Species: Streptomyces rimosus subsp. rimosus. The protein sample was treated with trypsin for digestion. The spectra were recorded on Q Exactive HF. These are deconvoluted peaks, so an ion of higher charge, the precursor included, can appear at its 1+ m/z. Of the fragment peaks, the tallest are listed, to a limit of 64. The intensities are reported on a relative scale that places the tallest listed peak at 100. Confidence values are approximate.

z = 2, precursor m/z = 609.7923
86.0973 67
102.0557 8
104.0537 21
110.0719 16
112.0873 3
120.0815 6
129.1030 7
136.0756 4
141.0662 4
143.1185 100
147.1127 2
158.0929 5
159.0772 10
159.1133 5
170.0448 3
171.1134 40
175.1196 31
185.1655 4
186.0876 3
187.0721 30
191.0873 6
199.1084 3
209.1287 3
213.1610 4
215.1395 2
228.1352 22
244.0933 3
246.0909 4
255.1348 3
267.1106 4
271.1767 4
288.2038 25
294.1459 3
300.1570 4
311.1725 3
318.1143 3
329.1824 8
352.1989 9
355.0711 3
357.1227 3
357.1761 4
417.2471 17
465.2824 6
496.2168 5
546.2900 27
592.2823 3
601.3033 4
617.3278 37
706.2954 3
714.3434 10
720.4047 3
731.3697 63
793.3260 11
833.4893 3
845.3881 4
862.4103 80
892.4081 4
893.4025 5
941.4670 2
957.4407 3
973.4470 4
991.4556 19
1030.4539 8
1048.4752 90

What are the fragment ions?
86.10 -> imm. L/I; 102.06 -> imm. E; 104.05 -> imm. M; 112.09 -> imm. R-NH3; 143.12 -> a2; 158.09 -> y1-NH3; 159.08 -> int(GE-CO); 171.11 -> b2; 175.12 -> y1; 186.09 -> int(NA); 187.07 -> int(GE); 228.14 -> b3; 246.09 -> int(MN); 271.18 -> y2-NH3; 288.20 -> y2; 300.16 -> int(LGE); 318.11 -> int(GEM); 329.18 -> a4; 357.18 -> b4; 417.25 -> y3; 546.29 -> y4; 617.33 -> y5; 714.34 -> y6-NH3; 731.37 -> y6; 845.39 -> y7-NH3; 862.41 -> y7; 973.45 -> y8-H2O; 991.46 -> y8; 1048.48 -> y9

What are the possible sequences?
- GLGEMNAEELR - very strong

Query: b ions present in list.
b2, b3 and b4.

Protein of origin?
DNA gyrase subunit B (gyrBR1, A0ABY3YTD2), residues 633 to 643 (shared; other genes: 1).

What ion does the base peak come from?
m/z: 143.1185 | Ion: a2 | Description: the first 2 residues (GL), charge 1+, minus CO